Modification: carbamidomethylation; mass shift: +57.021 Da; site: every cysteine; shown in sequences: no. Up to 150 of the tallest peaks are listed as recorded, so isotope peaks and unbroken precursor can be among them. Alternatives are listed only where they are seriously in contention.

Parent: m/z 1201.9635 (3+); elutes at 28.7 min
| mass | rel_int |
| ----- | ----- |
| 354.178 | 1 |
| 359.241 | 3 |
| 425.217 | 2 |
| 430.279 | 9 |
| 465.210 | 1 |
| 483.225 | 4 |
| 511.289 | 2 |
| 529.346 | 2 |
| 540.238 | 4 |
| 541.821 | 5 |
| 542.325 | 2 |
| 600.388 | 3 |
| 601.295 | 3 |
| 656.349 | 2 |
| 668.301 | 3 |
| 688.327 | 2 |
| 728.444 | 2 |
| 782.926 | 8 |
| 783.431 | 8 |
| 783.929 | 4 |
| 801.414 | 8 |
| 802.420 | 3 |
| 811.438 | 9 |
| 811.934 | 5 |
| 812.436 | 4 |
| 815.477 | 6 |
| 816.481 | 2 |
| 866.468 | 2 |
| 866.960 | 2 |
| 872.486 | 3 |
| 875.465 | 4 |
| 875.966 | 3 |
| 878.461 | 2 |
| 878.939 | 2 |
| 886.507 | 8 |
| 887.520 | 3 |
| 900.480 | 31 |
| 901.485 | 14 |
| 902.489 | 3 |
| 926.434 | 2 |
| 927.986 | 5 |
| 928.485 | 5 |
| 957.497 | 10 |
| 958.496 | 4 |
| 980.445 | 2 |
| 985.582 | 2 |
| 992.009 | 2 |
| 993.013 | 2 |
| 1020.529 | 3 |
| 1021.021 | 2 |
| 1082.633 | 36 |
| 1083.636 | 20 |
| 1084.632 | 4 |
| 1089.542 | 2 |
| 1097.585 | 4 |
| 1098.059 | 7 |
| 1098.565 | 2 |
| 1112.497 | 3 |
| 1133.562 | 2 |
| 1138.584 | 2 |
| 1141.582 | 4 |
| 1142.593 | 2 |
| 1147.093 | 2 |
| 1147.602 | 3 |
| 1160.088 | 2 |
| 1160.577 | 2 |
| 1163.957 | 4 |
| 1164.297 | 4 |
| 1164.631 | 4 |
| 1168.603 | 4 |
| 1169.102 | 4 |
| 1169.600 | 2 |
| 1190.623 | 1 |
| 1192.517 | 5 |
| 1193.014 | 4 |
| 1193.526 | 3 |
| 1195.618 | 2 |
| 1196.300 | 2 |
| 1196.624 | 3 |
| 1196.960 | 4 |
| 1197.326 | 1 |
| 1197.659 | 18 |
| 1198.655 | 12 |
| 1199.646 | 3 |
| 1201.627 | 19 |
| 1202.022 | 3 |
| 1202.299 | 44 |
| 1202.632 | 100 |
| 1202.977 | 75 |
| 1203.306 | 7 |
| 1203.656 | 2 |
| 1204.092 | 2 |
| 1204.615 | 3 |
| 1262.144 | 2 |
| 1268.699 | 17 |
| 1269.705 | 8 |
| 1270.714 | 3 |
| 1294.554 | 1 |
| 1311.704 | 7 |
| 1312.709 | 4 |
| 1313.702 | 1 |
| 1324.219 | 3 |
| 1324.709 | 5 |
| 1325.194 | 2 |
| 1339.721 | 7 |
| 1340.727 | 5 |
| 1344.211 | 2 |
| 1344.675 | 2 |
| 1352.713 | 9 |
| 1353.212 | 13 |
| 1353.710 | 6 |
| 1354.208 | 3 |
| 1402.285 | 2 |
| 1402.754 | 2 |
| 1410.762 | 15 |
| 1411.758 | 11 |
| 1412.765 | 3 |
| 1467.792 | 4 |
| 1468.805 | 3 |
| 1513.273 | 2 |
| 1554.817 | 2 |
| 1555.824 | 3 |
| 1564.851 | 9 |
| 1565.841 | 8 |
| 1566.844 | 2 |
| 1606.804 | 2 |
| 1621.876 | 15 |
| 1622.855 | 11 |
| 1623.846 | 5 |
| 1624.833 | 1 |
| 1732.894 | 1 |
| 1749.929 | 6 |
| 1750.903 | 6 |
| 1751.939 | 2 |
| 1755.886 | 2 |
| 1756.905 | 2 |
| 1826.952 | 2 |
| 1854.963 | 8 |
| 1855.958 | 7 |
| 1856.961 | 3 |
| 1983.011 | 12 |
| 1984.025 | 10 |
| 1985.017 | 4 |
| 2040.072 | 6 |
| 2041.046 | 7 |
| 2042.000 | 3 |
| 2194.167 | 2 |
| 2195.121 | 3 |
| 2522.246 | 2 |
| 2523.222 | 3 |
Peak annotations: 354.178: b3-NH3; 359.241: y3; 430.279: y4; 483.225: internal PQAAD; 511.289: internal PSGLVG; 529.346: y5; 541.821: y11²⁺; 542.325: y11²⁺+i; 600.388: y6; 601.295: b5; 656.349: b13²⁺; 688.327: b6; 728.444: y7; 782.926: y16²⁺; 783.431: y16²⁺+i; 783.929: y16²⁺+2i; 801.414: b7; 802.420: b7+i; 811.438: y17²⁺; 811.934: y17²⁺+i; 812.436: y17²⁺+2i; 815.477: y8; 816.481: y8+i; 866.468: y18-H2O²⁺; 872.486: a8; 875.465: y18²⁺; 875.966: y18²⁺+i; 878.461: b18²⁺; 886.507: y9; 900.480: b8; 901.485: b8+i; 902.489: b8+2i; 927.986: b19²⁺; 928.485: b19²⁺+i; 957.497: b9; 958.496: b9+i; 985.582: y10; 992.009: b20²⁺; 1020.529: b21²⁺; 1021.021: b21²⁺+i; 1082.633: y11; 1083.636: y11+i; 1084.632: y11+2i; 1097.585: y23²⁺; 1138.584: y24-NH3²⁺; 1141.582: b11; 1142.593: b11+i; 1147.093: y24²⁺; 1147.602: y24²⁺+i; 1160.088: b24-NH3²⁺; 1168.603: b24²⁺; 1169.102: b24²⁺+i; 1169.600: b24²⁺+2i; 1195.618: b25-NH3²⁺; 1196.300: precursor-NH3³⁺; 1197.659: y12; 1198.655: y12+i; 1203.656: y25²⁺; 1268.699: y13; 1269.705: y13+i; 1270.714: y13+2i; 1311.704: b13; 1312.709: b13+i; 1313.702: b13+2i; 1324.219: y28²⁺; 1324.709: y28²⁺+i; 1339.721: y14; 1340.727: y14+i; 1344.211: y29-NH3²⁺; 1352.713: y29²⁺; 1353.212: y29²⁺+i; 1353.710: y29²⁺+2i; 1354.208: y29²⁺+3i; 1410.762: b14; 1411.758: b14+i; 1412.765: b14+2i; 1467.792: b15; 1468.805: b15+i; 1554.817: b16; 1555.824: b16+i; 1564.851: y16; 1565.841: y16+i; 1566.844: y16+2i; 1621.876: y17; 1732.894: y18-NH3; 1749.929: y18; 1755.886: b18; 1854.963: b19; 1855.958: b19+i; 1856.961: b19+2i; 1983.011: b20; 1984.025: b20+i; 1985.017: b20+2i; 2040.072: b21; 2194.167: y23; 2522.246: b26
Candidates, best first: {"VDRTESLVGPSGLVGSSNVQGPQAADPVASQAVAIAR": 0.99}
Molecular formula: C152H255N47O54
Mass error: +0.9 ppm
Intensity explained: 59%
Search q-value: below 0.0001
Protein's organism: Myxococcus xanthus
Residues whose order the peaks leave open: V1-E5, P10-S11, S17-N18, P22-Q23, I35-R37

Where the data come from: The specimen is from Myxococcus xanthus DK 1622. The sample: strain: DK1622 background; material: cells. The protease used was trypsin. The mass spectrometer used was Orbitrap Exploris 480, with HCD as the fragmentation method.